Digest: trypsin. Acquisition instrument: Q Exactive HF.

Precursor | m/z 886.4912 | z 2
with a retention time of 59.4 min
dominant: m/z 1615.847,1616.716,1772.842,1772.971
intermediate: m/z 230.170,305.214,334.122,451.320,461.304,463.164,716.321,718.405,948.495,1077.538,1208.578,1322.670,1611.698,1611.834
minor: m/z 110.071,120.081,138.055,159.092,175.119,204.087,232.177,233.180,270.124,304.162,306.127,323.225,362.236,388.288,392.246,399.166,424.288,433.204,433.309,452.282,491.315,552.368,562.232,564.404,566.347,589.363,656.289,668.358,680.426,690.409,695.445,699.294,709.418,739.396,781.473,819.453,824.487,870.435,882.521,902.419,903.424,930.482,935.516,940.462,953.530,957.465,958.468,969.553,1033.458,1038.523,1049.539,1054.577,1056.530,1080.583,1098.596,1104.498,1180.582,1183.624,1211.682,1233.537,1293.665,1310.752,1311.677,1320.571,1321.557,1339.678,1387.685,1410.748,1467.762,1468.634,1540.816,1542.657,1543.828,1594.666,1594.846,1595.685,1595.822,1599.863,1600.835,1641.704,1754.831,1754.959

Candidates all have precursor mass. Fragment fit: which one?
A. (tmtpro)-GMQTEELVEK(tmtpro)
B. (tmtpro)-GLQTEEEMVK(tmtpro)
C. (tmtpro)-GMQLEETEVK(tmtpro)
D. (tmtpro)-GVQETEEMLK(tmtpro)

Answer: D ((tmtpro)-GVQETEEMLK(tmtpro)).

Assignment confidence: almost certain
Marked peaks:
| m/z | ion |
|---|---|
| 305.214 | intact tag |
| 362.236 | b(1) |
| 433.309 | a(2) |
| 451.320 | y(1) |
| 461.304 | b(2) |
| 564.404 | y(2) |
| 589.363 | b(3) |
| 690.409 | a(4) |
| 695.445 | y(3) |
| 718.405 | b(4) |
| 819.453 | b(5) |
| 824.487 | y(4) |
| 930.482 | b(6)-H2O |
| 935.516 | y(5)-H2O |
| 948.495 | b(6) |
| 953.530 | y(5) |
| 1049.539 | a(7) |
| 1054.577 | y(6) |
| 1077.538 | b(7) |
| 1180.582 | a(8) |
| 1183.624 | y(7) |
| 1208.578 | b(8) |
| 1293.665 | y(8)-H2O |
| 1311.677 | y(8) |
| 1410.748 | y(9) |